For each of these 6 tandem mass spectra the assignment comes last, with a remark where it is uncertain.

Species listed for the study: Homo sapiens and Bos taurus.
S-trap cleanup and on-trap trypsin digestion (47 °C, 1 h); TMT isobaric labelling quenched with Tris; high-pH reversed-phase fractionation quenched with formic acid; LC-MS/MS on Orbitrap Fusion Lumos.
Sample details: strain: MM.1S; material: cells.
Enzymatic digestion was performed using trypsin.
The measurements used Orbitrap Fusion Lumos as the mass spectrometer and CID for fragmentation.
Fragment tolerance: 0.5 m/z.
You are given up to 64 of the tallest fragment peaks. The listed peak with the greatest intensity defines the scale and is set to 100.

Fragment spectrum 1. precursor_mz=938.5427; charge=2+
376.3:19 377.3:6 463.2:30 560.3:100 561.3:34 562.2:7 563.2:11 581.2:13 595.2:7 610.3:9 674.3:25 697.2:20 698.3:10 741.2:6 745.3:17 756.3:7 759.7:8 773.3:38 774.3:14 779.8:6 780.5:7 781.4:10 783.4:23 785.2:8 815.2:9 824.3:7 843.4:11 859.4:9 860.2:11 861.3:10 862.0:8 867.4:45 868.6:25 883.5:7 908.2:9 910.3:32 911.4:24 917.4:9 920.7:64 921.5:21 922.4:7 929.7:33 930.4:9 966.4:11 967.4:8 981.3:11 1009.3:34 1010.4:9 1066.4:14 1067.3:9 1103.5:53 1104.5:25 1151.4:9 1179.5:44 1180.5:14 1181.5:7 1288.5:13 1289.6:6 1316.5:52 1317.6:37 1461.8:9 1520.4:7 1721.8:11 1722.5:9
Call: (+229.16)-ANGTTVHVGIHPSK(+229.16) [99%]
Mass error: -1.3 ppm
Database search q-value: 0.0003
Peaks accounted for:
m/z 376.3: y1
m/z 377.3: y1 13C
m/z 463.2: y2
m/z 560.3: y3
m/z 561.3: y3 13C
m/z 674.3: b5
m/z 697.2: y4
m/z 698.3: y4 13C
m/z 745.3: a6
m/z 756.3: b6-NH3
m/z 773.3: b6
m/z 774.3: b6 13C
m/z 867.4: y6
m/z 868.6: y6 13C
m/z 910.3: b7
m/z 929.7: p-H2O++
m/z 930.4: p-NH3++
m/z 966.4: y7
m/z 967.4: y7 13C
m/z 1009.3: b8
m/z 1010.4: b8 13C
m/z 1066.4: b9
m/z 1067.3: b9 13C
m/z 1103.5: y8
m/z 1104.5: y8 13C
m/z 1179.5: b10
m/z 1180.5: b10 13C
m/z 1316.5: b11
m/z 1317.6: b11 13C
m/z 1461.8: y12

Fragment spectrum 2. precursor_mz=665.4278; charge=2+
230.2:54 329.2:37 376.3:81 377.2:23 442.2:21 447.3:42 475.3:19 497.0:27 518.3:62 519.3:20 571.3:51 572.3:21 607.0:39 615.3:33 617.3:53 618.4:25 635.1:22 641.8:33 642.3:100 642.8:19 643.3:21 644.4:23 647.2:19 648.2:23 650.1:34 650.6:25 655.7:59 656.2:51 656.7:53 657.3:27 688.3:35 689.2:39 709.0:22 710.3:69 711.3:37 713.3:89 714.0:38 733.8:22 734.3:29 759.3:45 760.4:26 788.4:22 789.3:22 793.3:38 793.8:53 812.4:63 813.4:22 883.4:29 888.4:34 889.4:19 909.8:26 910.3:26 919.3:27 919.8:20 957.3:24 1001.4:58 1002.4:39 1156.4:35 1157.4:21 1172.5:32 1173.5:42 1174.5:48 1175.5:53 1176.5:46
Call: (+229.16)-VLEAAVAAK(+229.16) [99%]
Mass error: -1.7 ppm
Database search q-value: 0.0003
Peaks accounted for:
m/z 329.2: b1
m/z 376.3: y1
m/z 377.2: y1 13C
m/z 442.2: b2
m/z 447.3: y2
m/z 518.3: y3
m/z 519.3: y3 13C
m/z 571.3: b3
m/z 572.3: b3 13C
m/z 617.3: y4
m/z 618.4: y4 13C
m/z 642.3: b4
m/z 656.2: p-H2O++
m/z 688.3: y5
m/z 713.3: b5
m/z 759.3: y6
m/z 760.4: y6 13C
m/z 812.4: b6
m/z 813.4: b6 13C
m/z 883.4: b7
m/z 888.4: y7
m/z 889.4: y7 13C
m/z 1001.4: y8
m/z 1002.4: y8 13C

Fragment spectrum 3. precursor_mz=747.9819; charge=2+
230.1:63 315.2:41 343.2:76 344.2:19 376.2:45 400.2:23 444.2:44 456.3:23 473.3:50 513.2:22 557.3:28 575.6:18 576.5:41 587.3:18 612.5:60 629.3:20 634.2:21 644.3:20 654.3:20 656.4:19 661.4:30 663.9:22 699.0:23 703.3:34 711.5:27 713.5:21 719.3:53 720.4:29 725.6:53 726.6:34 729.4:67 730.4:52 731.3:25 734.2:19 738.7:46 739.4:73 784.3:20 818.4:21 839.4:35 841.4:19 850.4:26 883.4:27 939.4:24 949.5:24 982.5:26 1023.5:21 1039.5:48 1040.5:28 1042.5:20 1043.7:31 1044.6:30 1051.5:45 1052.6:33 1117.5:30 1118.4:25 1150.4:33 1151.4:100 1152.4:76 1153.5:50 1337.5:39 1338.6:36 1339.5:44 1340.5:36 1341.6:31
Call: (+229.16)-LITVQVVPVAAR [99%]
Mass error: -0.3 ppm
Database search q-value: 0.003
Peaks accounted for:
m/z 315.2: a1
m/z 343.2: b1
m/z 456.3: b2
m/z 513.2: y5
m/z 557.3: b3
m/z 612.5: y6
m/z 656.4: b4
m/z 711.5: y7
m/z 738.7: p-H2O++
m/z 784.3: b5
m/z 839.4: y8
m/z 883.4: b6
m/z 982.5: b7
m/z 1039.5: y10
m/z 1040.5: y10 13C

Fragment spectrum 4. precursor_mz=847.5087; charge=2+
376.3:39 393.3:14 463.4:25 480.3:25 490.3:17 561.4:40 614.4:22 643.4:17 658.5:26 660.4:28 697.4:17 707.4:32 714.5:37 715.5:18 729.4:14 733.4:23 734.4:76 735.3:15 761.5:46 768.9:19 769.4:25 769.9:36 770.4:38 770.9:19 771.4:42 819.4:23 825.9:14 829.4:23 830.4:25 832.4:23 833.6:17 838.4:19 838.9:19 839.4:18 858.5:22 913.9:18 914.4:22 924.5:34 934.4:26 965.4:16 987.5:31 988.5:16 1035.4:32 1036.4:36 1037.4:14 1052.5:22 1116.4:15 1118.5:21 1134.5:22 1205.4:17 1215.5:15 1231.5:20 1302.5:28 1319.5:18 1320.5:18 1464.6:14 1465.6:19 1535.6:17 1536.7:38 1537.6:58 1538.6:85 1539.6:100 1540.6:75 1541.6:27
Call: (+229.16)-AK(+229.16)AEEMLSK(+229.16) [99%]
Mass error: -1.4 ppm
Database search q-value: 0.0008
Peaks accounted for:
m/z 376.3: y1
m/z 463.4: y2
m/z 658.5: b2
m/z 697.4: y8++
m/z 707.4: y4
m/z 729.4: b3
m/z 819.4: y5-NH3
m/z 838.4: p-H2O++
m/z 858.5: b4
m/z 965.4: y6
m/z 987.5: b5
m/z 988.5: b5 13C
m/z 1036.4: y7
m/z 1037.4: y7 13C
m/z 1118.5: b6

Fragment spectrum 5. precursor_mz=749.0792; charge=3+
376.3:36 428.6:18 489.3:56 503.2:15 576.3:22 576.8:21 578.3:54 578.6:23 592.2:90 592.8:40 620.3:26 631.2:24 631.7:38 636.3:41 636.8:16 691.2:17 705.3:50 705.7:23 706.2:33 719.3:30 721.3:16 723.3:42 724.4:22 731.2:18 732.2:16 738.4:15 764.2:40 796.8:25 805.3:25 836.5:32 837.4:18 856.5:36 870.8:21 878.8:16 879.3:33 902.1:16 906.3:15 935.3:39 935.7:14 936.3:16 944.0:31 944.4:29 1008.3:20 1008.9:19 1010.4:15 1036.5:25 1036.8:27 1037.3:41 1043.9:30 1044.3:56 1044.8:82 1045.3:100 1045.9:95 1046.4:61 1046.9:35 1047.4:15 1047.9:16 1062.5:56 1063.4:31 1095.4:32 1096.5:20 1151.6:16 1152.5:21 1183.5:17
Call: (+229.16)-EQGPREQEPELSFLK(+229.16) [99%]
Mass error: +0.1 ppm
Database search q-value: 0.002
Peaks accounted for:
m/z 376.3: y1
m/z 489.3: y2
m/z 592.2: b8++
m/z 636.3: y3
m/z 705.3: b10++
m/z 723.3: y4
m/z 724.4: y4 13C
m/z 805.3: b12++
m/z 836.5: y5
m/z 837.4: y5 13C
m/z 879.3: b13++
m/z 935.3: b14++
m/z 944.0: y14++
m/z 1036.5: b7-H2O
m/z 1062.5: y7
m/z 1063.4: y7 13C
m/z 1183.5: b8

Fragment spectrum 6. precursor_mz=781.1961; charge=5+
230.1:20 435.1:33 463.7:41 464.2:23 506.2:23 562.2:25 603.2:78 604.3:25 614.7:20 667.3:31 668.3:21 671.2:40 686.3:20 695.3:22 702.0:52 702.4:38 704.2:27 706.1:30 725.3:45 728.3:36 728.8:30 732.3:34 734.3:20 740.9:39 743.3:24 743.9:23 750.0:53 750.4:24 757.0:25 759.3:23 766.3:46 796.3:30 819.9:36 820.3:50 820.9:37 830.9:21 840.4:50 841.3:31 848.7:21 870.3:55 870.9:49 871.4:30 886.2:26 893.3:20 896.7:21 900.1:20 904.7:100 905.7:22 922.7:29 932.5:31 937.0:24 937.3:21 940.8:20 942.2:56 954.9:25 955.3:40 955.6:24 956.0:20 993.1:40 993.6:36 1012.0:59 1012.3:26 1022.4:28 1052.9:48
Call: (+229.16)-YPIEHGIVTNWDDMEK(+229.16)IWHHTFYNELR [60%] / another sequence or form [40%]
Peaks accounted for:
m/z 435.1: b5++
m/z 463.7: b6++
m/z 603.2: b3
m/z 604.3: b3 13C
m/z 732.3: b4
m/z 750.0: y15+++
m/z 937.0: y12++
m/z 942.2: y7
m/z 955.3: y20+++
m/z 1012.0: y22+++